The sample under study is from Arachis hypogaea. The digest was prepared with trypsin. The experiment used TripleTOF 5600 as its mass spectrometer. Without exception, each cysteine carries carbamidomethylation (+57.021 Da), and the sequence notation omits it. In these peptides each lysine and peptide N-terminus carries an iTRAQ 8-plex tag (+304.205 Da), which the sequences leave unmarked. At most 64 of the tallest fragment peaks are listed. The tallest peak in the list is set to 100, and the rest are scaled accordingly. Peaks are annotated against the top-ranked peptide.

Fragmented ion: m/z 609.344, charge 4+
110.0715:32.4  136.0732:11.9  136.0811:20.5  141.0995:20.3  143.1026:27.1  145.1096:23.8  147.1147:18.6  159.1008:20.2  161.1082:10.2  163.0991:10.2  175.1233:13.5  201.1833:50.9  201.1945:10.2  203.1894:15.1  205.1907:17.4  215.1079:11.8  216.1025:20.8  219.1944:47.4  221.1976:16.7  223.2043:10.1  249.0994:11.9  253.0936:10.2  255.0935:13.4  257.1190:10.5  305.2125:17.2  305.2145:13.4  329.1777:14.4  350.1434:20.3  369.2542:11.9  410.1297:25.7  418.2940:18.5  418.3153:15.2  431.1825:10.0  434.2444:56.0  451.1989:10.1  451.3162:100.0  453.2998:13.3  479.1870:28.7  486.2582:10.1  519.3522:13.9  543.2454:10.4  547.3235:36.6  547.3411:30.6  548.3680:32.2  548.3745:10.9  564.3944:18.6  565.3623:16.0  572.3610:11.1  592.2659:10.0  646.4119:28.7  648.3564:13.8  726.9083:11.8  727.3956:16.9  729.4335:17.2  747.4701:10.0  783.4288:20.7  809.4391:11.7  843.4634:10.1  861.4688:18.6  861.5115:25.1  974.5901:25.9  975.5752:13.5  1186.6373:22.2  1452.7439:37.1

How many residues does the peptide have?
Number of residues: 16.

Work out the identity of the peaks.
451.3162 is y1, 564.3944 is y2, 547.3411 is b2, 646.4119 is b3, 747.4701 is b4, 861.5115 is b5, 974.5901 is b6, 1452.7439 is b10, 783.4288 is b11 2+, 547.3235 is y7-H2O 2+, 729.4335 is b4-H2O, 519.3522 is a2, 479.1870 is int. PDHE, 110.0715 is Imm-H, 136.0732 is Imm-Y, 305.2145 is intact tag

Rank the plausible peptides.
EIVTNIPDHEIYAALK
Match confidence: almost certain